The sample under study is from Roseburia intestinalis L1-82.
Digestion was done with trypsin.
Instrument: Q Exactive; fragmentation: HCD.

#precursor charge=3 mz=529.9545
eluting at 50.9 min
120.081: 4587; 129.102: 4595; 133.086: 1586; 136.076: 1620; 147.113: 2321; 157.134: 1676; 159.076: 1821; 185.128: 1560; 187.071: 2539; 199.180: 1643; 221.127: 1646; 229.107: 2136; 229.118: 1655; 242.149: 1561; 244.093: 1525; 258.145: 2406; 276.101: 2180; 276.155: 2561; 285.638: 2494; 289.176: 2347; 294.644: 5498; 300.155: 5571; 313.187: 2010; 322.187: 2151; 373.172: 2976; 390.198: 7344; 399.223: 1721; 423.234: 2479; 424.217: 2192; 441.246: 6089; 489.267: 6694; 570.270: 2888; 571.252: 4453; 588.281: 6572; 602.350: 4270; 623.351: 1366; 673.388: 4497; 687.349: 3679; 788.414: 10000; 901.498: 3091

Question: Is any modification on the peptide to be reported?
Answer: Yes. On the peptide: oxidation on M5.

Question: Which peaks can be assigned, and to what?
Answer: y1 +K at 147.11; y2 +E at 276.16; y3 +N at 390.20; y4 +V at 489.27; y5 +L at 602.35; y6 +A at 673.39; y7 +D at 788.41; y8 +L at 901.50; b3 +QAI at 313.19; b4 +Q at 441.25; b5 +M(+15.99) at 588.28; b6 +V at 687.35; y1-H2O at 129.10; y2-H2O at 258.15; y3-NH3 at 373.17; b4-H2O at 423.23; b4-NH3 at 424.22; b5-H2O at 570.27; b5-NH3 at 571.25; b6-CH4SO at 623.35; internal AI-CO at 157.13; internal DA-CO at 159.08; internal AI at 185.13; internal DA at 187.07; internal LD at 229.12; internal IQ at 242.15; internal NE at 244.09; internal QM(+15.99) at 276.10; internal LDA at 300.16; internal VLDA at 399.22

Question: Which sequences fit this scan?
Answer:
#1 QAIQM(+15.99)VLDALVNEK (prob. 0.99)

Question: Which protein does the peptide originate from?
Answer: Acetate kinase (ackA, C7GEX0), residues 61 to 74.